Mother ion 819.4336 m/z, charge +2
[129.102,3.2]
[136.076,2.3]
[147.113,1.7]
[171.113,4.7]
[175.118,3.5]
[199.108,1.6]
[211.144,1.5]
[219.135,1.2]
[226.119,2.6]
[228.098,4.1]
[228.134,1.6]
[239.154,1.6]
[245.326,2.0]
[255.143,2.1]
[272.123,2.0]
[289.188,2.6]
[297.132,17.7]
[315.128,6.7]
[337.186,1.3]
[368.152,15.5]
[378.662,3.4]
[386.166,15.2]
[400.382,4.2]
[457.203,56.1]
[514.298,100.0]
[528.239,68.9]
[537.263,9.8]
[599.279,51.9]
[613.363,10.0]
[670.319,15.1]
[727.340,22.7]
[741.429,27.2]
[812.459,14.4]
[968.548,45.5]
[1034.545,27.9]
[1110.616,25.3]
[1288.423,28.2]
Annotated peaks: 147.113 y1 +K, 289.188 y3 +AA, 514.298 y6 +PGA, 613.363 y7 +V, 741.429 y9 +GA, 812.459 y10 +A, 968.548 y12 +GV, 1110.616 y14 +AA, 228.098 b3 +[+27.9949]-GAA, 315.128 b4 +S, 386.166 b5 +A, 457.203 b6 +A, 528.239 b7 +A, 599.279 b8 +A, 670.319 b9 +A, 727.340 b10 +G, 129.102 y1-H2O, 368.152 b5-H2O, 171.113 int(VA), 226.119 int(PGA), 228.134 int(AGV)
Match: [+27.9949]-GAASAAAAAGVAGAVPGAAAK, very likely, 90%
PTMs: formylation on the N-terminus; Elemental formula: C69H116N22O24; Monoisotopic mass: 1636.8533 Da; Cleavages seen: 14 of 20; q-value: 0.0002; Source protein: Coatomer subunit alpha (CHLRE_13g565850v5, A0A2K3CZA0); Protein's organism: Chlamydomonas reinhardtii; Measured neutral mass: 1636.853 Da

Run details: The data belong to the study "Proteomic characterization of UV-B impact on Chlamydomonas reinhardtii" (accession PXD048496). organism=Chlamydomonas reinhardtii. Conditions of this sample: material: cells, membrane-enriched pellet; treatment: control (UV-B blocked); time: 16 h; medium: High Salt Medium. The digestion used trypsin. Recorded on Q Exactive HF.